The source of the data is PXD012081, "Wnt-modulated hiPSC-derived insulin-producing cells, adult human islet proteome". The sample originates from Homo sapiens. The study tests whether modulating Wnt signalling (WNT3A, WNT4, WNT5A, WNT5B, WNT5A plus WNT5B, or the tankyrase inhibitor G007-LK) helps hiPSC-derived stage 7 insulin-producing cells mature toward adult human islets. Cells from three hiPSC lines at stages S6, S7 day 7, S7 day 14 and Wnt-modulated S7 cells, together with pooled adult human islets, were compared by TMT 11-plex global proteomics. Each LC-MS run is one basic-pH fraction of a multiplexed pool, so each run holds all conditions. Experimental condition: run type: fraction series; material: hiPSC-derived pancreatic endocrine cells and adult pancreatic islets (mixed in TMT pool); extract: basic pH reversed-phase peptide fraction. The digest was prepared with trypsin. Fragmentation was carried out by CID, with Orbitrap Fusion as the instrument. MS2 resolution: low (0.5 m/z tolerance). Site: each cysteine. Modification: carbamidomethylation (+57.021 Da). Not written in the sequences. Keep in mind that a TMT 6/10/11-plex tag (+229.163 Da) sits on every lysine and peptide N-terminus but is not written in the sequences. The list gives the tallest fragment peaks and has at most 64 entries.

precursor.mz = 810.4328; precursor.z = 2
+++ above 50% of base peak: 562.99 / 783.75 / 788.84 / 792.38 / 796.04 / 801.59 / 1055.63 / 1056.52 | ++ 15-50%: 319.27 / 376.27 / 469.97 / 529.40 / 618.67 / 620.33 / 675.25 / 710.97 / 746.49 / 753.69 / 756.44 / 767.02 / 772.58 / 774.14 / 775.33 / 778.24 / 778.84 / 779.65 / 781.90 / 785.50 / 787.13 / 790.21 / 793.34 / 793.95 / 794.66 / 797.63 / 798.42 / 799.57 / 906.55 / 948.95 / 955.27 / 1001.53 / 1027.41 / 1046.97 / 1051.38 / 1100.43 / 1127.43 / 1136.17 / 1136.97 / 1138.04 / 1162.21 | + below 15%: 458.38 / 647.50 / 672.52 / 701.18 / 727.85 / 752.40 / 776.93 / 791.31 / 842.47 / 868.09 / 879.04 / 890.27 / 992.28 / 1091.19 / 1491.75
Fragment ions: 376.27 is y3 +SNR | 778.24 is y6 +LCE | 458.38 is b2 +ID | 672.52 is b4 +TL | 842.47 is b6 +GL | 801.59 is precursor-H2O++
Shortlist: {"IDTLGLLCESNR": "85%", "something else": "15%"}
Formula: C65[13C]4H119N18[15N]O23S | Monoisotopic mass: 1618.8551 Da | Mass error: -2.5 ppm | Intensity explained: 8% | Backbone bonds with an ion: 4 of 11 | Species: Homo sapiens | Neutral mass: 1618.851 Da